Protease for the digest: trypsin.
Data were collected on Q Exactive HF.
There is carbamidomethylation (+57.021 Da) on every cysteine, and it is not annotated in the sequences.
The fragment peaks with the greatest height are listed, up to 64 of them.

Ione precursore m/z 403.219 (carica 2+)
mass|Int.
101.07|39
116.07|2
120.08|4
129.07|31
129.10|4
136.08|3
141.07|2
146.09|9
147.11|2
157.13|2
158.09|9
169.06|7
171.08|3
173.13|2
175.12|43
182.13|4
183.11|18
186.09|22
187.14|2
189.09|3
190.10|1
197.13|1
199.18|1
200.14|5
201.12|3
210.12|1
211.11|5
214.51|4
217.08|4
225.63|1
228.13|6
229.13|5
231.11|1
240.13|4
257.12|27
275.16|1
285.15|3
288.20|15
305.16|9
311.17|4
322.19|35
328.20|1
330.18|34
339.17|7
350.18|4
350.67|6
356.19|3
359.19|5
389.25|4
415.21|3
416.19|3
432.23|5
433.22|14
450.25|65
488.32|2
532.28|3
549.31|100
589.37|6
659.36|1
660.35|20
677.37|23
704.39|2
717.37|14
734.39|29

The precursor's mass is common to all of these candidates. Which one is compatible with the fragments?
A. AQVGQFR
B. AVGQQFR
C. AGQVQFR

C = AGQVQFR.

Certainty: 99%
Ion assignments:
- a2+, 101.07
- Imm-F, 120.08
- b2+, 129.07
- y1-NH3+, 158.09
- y1+, 175.12
- internal GQ, 186.09
- internal QV-CO, 200.14
- internal QV, 228.13
- a3+, 229.13
- b3+, 257.12
- y4++, 275.16
- internal GQV, 285.15
- y2-NH3+, 305.16
- y2+, 322.19
- a4+, 328.20
- b4-NH3+, 339.17
- b4+, 356.19
- y6-NH3++, 359.19
- y3-H2O+, 432.23
- y3-NH3+, 433.22
- y3+, 450.25
- y4-NH3+, 532.28
- y4+, 549.31
- y5-NH3+, 660.35
- y5+, 677.37
- y6-NH3+, 717.37
- y6+, 734.39